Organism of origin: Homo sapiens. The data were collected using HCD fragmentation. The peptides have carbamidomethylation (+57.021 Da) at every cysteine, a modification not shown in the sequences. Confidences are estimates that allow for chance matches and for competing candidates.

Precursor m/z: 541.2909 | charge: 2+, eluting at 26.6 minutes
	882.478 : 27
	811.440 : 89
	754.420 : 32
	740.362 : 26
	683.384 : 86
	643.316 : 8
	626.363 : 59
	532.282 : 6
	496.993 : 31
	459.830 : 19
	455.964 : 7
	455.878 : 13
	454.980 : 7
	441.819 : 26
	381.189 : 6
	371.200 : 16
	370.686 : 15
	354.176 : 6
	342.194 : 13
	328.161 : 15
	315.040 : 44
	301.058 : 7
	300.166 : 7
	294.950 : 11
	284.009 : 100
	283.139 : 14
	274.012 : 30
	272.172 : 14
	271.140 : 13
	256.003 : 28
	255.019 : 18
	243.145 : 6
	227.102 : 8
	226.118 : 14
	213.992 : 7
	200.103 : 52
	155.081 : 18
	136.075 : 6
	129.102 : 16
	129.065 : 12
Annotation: 129.07 b2 | 155.08 int GP | 200.10 b3 | 226.12 int AGP | 243.15 a4 | 271.14 b4 | 272.17 y2 | 283.14 int GAGP | 300.17 a5 | 328.16 b5 | 342.19 y7++ | 381.19 b6-H2O | 532.28 precursor-H2O++ | 626.36 y6 | 683.38 y7 | 754.42 y8 | 811.44 y9 | 882.48 y10
Leading candidate: GAAAGAGPGSLPR
ID confidence: 99%
Elemental formula: C45H76N16O15 | Calculated monoisotopic mass: 1080.5676 Da | Error: -0.3 ppm | Share of listed intensity explained: 52% | Cleavages seen: 7 of 12 | Protein match: Nephrocystin-3 (NPHP3, Q7Z494) | Residues: 50-62 | Protein's organism: Homo sapiens | Neutral mass: 1080.567 Da